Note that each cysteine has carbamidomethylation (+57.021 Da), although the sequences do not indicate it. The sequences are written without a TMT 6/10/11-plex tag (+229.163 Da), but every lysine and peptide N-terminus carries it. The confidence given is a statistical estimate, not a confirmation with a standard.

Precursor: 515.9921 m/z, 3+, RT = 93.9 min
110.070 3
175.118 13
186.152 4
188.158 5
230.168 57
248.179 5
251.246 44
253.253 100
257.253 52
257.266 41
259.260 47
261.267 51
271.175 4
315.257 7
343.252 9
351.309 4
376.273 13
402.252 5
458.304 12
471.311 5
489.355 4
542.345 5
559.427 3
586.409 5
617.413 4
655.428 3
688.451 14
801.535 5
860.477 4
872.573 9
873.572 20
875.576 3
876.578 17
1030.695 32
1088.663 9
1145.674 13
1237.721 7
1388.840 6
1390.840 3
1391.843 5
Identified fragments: y1 = 175.118, y4 = 458.304, y8 = 860.477, b6 = 1088.663, b7 = 1145.674, y2-NH3 = 271.175, a1 = 559.427, intact tag = 230.168
ID: KVTVSDGLLR (90%)
Precursor error: -7.2 ppm
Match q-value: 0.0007
Neutral mass: 1544.954 Da

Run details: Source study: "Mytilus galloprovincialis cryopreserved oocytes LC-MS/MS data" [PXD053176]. This sample is of Mytilus galloprovincialis origin. Conditions of this sample: material: oocytes; multiplexed conditions: seawater control, DMSO 1.5 M, ethylene glycol 1.5 M, each cryoprotectant with flash freezing or monitored slow freezing; fraction: 7. Digested with trypsin. Instrument | LTQ Orbitrap Elite.